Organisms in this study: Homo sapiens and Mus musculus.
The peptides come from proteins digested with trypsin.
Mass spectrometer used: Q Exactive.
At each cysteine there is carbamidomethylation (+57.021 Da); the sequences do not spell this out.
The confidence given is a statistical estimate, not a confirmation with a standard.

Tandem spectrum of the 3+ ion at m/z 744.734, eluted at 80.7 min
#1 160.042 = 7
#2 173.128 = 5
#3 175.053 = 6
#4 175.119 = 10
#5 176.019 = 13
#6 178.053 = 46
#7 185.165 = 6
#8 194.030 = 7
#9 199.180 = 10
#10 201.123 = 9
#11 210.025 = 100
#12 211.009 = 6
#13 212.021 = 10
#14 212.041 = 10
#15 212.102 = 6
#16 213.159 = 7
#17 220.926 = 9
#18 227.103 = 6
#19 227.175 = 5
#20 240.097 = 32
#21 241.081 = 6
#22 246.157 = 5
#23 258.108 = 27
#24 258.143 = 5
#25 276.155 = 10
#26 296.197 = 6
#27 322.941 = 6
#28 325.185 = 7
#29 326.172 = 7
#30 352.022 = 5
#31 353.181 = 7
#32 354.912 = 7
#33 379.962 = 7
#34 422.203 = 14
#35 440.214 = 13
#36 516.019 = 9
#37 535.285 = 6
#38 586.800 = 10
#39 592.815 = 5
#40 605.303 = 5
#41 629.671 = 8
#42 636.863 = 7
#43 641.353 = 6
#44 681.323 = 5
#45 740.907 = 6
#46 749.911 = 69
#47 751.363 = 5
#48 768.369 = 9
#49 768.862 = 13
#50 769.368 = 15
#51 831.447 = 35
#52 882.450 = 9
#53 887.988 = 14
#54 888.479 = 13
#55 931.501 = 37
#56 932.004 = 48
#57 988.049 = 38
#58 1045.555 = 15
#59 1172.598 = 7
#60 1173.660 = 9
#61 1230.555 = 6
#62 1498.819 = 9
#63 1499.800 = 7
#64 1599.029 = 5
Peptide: EQISLYPEVKGEIARKDEK
Reliability: near certain, 99%
Modified residues: none
Theoretical neutral mass: 2231.1798 Da
Explained intensity: 45%
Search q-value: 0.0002
From protein: NADH dehydrogenase [ubiquinone] 1 alpha subcomplex assembly factor 4 (NDUFAF4, Q9P032)
Neutral mass: 2231.180 Da
Ions assigned: b2-H2O = 240.097, b2-NH3 = 241.081, b2 = 258.108, y2-H2O = 258.143, y2 = 276.155, int PEV = 326.172, b3-H2O = 353.181, b4-H2O = 440.214, y11++ = 636.863, y13-H2O++ = 740.907, y13++ = 749.911, y14++ = 831.447, y15++ = 887.988, y16++ = 931.501, y16++ isotope = 932.004, y17++ = 988.049, y9 = 1045.555, y10 = 1173.660, y13 = 1498.819